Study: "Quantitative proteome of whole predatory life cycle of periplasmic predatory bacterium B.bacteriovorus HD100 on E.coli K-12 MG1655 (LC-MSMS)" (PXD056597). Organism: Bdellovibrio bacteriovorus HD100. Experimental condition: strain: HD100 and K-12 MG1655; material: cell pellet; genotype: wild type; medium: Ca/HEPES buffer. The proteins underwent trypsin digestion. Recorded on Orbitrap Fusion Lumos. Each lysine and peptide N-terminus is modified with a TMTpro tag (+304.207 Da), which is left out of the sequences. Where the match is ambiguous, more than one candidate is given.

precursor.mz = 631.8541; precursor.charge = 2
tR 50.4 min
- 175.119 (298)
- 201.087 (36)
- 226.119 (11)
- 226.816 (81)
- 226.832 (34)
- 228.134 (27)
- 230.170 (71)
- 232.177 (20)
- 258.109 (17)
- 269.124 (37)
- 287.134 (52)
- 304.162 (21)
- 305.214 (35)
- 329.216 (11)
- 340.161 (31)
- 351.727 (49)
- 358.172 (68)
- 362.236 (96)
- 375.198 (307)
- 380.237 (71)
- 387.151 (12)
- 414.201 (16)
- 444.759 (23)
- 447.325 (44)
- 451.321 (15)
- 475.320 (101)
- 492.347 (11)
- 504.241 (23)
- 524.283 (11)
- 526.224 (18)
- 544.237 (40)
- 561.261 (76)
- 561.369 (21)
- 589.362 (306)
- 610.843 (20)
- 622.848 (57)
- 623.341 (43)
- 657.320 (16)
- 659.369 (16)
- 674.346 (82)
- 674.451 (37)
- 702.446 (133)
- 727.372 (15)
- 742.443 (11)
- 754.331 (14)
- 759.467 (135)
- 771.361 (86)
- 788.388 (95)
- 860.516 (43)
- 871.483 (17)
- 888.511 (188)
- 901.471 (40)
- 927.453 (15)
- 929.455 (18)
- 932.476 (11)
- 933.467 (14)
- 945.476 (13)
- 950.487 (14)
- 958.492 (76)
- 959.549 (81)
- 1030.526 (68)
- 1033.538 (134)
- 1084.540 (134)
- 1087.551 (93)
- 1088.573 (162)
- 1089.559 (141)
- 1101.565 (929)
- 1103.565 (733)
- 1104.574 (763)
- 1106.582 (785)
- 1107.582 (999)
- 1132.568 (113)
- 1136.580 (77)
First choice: GINLGEAER
ID confidence: very strong, 99%
Competing matches: none found
Mods: only the fixed ones; Elemental formula: C47[13C]7H92N14[15N]2O18; Calculated monoisotopic mass: 1261.6951 Da; Precursor mass error: -1.2 ppm; Backbone bonds with an ion: 8 of 8; Protein's organism: Bdellovibrio bacteriovorus
What each peak is:
375.198 → y3
589.362 → b3
175.119 → y1
888.511 → b6
759.467 → b5
702.446 → b4
475.320 → b2
362.236 → b1
788.388 → y7
771.361 → y7-NH3
674.346 → y6
959.549 → b7
561.261 → y5
358.172 → y3-NH3
622.848 → precursor-H2O^2
287.134 → y2-NH3
447.325 → a2
623.341 → precursor-NH3^2
860.516 → a6
544.237 → y5-NH3
901.471 → y8
674.451 → a4
305.214 → cleaved tag
504.241 → y4
304.162 → y2
561.369 → a3
871.483 → b6-NH3
258.109 → int. GEA
657.320 → y6-NH3
414.201 → int. NLGE
387.151 → int. GEAE
742.443 → b5-NH3